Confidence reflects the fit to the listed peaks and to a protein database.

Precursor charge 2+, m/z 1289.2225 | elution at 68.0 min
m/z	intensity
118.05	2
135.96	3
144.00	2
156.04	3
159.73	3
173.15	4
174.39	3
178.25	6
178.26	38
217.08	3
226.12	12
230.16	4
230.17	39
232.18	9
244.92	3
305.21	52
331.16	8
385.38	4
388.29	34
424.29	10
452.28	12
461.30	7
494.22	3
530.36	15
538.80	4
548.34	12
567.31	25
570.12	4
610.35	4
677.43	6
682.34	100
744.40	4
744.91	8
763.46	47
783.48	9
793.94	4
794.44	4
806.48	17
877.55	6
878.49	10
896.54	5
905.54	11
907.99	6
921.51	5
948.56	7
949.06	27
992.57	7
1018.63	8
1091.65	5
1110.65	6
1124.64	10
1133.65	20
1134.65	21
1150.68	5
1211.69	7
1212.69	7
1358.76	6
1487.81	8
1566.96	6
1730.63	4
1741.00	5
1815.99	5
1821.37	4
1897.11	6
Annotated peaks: y3 331.16 | y4 763.46 | y5 878.49 | y11++ 948.56 | b1 452.28 | b2 567.31 | b3 682.34 | b5 1211.69 | b6 1358.76 | b7 1487.81 | b7++ 744.40 | b8++ 793.94 | b10++ 907.99 | y2-NH3 217.08 | a1 424.29 | internal PK(+304.21)F 677.43 | internal PK(+304.21)FE 806.48 | internal PK(+304.21)FEV 905.54 | internal PK(+304.21)FEVI 1018.63 | intact tag 305.21 | b8++ 13C 794.44 | b5 13C 1212.69
ID: (+304.21)-FDDPK(+304.21)FEVIDK(+304.21)PQS
How sure: firm, 99%
Modifications: a TMTpro tag on the N-terminus, a TMTpro tag on K5 and a TMTpro tag on K11 | Chemical formula: C100[13C]21H188N20[15N]6O34 | Calculated mass: 2576.4308 Da | Explained intensity: 49% | Organism: Mus musculus

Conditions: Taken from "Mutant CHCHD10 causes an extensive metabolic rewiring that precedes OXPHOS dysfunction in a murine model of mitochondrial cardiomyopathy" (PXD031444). Species of origin: Mus musculus. Conditions of this sample: material: heart. Proteins were proteolysed with trypsin. Run on Orbitrap Fusion Lumos, fragmented with HCD.